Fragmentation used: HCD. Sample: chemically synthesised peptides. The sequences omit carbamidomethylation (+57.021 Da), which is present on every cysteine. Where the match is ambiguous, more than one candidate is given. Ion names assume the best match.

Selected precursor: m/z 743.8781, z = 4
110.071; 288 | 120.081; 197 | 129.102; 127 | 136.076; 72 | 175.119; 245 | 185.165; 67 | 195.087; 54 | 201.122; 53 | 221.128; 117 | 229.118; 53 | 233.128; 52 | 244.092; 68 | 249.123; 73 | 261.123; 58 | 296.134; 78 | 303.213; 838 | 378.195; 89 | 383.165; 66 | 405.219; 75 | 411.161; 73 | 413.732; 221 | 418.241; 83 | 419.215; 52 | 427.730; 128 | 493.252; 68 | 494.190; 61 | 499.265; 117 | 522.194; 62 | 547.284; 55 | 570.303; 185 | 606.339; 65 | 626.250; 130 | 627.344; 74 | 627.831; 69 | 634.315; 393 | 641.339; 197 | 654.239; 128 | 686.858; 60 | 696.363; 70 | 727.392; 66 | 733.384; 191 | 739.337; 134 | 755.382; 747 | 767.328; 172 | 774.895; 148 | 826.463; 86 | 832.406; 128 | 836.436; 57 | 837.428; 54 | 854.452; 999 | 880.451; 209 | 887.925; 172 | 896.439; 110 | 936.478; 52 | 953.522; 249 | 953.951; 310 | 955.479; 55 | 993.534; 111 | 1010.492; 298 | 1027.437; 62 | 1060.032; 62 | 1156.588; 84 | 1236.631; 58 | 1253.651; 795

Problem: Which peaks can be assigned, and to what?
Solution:
ion	m/z
y1 +R	175.12
y2 +K	303.21
y3 +D	418.24
y4 +E	547.28
y5 +S	634.32
y6 +V	733.38
y7 +F	880.45
y8 +L	993.53
y9 +Y	1156.59
y10 +P	1253.65
y13²⁺ +TGH	774.90
y14²⁺ +D	832.41
y15²⁺ +Q	896.44
y16²⁺ +D	953.95
y17²⁺ +L	1010.49
y18²⁺ +V	1060.03
b2 +TF	249.12
b4 +LH	499.27
b5 +A	570.30
b6 +A	641.34
b7 +N	755.38
b7²⁺	378.20
b8 +V	854.45
b8²⁺	427.73
b9 +V	953.52
y10-NH3	1236.63
y11-H2O²⁺	686.86
y15-NH3²⁺	887.93
b8-H2O	836.44
b8-NH3	837.43
b8-NH3²⁺	419.22
a2	221.13
a7	727.39
internal-GH	195.09
internal-LD-CO	201.12
internal-LD	229.12
internal-PY-CO	233.13
internal-DQ	244.09
internal-PY	261.12
internal-TGH	296.13
internal-DTGH	411.16
H immonium	110.07
F immonium	120.08
Y immonium	136.08

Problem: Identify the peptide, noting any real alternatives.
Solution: TFLHAANVVLDQDTGHPYLFVSEDKR
Probability: 0.99

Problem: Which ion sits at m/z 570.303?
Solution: m/z 570.303, ion b5, the first 5 residues (TFLHA), charge 1+.